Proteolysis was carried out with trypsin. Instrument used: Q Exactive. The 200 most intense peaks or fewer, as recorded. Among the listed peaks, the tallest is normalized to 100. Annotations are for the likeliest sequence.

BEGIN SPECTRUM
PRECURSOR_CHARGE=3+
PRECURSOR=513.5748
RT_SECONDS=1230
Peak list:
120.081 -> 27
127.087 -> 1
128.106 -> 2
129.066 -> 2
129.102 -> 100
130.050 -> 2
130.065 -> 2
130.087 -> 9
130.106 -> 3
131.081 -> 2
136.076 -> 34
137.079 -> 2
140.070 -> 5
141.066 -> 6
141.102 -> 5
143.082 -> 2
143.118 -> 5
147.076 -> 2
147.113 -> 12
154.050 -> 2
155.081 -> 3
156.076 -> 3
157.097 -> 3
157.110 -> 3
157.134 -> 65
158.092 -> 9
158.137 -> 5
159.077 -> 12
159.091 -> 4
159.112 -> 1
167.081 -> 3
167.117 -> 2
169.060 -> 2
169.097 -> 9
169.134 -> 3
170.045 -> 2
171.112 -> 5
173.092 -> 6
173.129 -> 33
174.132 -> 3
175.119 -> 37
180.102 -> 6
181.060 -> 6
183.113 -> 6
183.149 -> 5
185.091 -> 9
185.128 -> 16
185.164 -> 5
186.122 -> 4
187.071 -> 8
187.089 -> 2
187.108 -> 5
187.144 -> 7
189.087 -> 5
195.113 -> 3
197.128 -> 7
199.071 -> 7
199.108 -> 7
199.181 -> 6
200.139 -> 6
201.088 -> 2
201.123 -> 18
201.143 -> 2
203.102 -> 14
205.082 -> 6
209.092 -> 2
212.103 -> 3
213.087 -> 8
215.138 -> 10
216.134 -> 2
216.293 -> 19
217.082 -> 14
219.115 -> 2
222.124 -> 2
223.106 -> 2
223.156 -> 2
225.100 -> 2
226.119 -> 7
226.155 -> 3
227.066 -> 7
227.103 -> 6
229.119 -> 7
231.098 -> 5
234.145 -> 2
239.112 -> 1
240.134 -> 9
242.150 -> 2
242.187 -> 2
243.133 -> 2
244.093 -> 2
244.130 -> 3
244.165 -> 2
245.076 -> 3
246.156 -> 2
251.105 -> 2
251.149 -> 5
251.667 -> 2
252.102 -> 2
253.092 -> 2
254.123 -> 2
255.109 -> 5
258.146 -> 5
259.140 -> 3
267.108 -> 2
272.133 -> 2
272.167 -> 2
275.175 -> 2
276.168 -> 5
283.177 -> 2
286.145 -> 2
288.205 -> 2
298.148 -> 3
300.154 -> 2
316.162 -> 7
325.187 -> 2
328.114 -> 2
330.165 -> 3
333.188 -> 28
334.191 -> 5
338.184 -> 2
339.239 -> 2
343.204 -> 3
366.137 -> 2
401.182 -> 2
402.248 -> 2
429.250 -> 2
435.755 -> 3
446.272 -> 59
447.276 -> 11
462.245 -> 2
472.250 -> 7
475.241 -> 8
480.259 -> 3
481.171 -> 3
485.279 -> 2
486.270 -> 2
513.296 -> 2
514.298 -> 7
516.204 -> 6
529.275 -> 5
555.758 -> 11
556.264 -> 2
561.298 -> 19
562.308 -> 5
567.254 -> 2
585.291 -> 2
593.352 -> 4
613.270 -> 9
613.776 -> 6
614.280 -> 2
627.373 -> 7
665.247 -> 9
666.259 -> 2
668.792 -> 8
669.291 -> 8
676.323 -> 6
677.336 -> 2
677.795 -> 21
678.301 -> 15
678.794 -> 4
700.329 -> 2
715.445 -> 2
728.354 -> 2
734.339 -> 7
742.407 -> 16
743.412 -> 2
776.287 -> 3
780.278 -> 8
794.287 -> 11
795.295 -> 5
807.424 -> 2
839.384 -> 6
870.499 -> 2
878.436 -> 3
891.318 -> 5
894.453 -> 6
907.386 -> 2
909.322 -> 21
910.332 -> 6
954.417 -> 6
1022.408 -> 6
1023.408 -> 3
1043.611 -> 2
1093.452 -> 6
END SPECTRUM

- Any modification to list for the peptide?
  Nope.

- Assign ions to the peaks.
  136.076 -> Y immonium; 137.079 -> Y immonium isotope; 157.110 -> y1-H2O; 157.134 -> a2; 158.092 -> y1-NH3; 158.137 -> a2 isotope; 167.117 -> b2-H2O; 175.119 -> y1; 185.128 -> b2; 259.140 -> y2-NH3; 276.168 -> y2; 316.162 -> y3-NH3; 333.188 -> y3; 334.191 -> y3 isotope; 429.250 -> y4-NH3; 446.272 -> y4; 447.276 -> y4 isotope; 516.204 -> int. EDRD; 555.758 -> y9 2+; 556.264 -> y9 2+ isotope; 561.298 -> y5; 585.291 -> b5; 613.270 -> y10 2+; 613.776 -> y10 2+ isotope; 614.280 -> y10 2+ 2nd isotope; 668.792 -> y11-H2O 2+; 669.291 -> y11-H2O 2+ isotope; 676.323 -> y6; 677.795 -> y11 2+; 678.301 -> y11 2+ isotope; 700.329 -> b6; 734.339 -> y12 2+; 839.384 -> y7; 954.417 -> y8; 1093.452 -> b9

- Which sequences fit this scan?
  * ALEDRDYDDIGTR [secure, 99%]

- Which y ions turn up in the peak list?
  y1, y2, y3, y4, y5, y6, y7, y8, y9, y10, y11 and y12.

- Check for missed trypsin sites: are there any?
  1, located after R5.